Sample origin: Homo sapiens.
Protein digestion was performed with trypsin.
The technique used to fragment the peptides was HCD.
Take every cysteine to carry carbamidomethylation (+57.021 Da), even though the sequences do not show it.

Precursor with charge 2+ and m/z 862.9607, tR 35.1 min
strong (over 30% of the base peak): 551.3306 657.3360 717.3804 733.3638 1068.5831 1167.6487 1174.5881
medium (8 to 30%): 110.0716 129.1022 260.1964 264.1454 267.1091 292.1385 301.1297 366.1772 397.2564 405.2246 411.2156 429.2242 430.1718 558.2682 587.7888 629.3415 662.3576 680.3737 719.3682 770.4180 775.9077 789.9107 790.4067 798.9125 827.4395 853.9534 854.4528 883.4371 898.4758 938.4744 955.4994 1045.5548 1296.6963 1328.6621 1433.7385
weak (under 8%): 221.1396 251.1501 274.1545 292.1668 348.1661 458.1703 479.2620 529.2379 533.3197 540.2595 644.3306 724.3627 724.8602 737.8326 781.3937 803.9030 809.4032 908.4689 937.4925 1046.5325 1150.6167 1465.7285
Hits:
  KYHEVLQFEPGHIK: 99%
Chemical formula: C81H121N21O21
Calculated mass: 1723.9046 Da
Intensity explained: 90%
Backbone bonds with an ion: 12 of 13
Taxon: Homo sapiens
Neutral mass: 1723.907 Da
Order not fixed by the main ion series: P10-G11
Fragment matches: imm H 110.07, y1-H2O 129.10, int(HI) 251.15, y2 260.20, int(HE) 267.11, b2-H2O 274.15, int(PGH) 292.14, b2 292.17, int(YH) 301.13, int(HEV-H2O) 348.17, int(HEV) 366.18, y3 397.26, int(PGHI) 405.22, b3-H2O 411.22, b3 429.22, int(YHE) 430.17, int(HEVL) 479.26, int(YHEV) 529.24, b4-H2O 540.26, y5 551.33, b4 558.27, a5 629.34, b5 657.34, y6-H2O 662.36, y6 680.37, y12^2 717.38, b12-H2O^2 724.36, b12-H2O^2 isotope 724.86, b12^2 733.36, b6 770.42, b13-NH3^2 781.39, b13^2 789.91, y13-NH3^2 790.41, y13^2 798.91, y7 827.44, parent-H2O^2 853.95, parent-NH3^2 854.45, b7 898.48, y8-H2O 937.49, y8-NH3 938.47, y8 955.50, b8 1045.55, y9 1068.58, y10-NH3 1150.62, y10 1167.65, b9 1174.59, y11 1296.70, b11 1328.66, y12 1433.74, b12 1465.73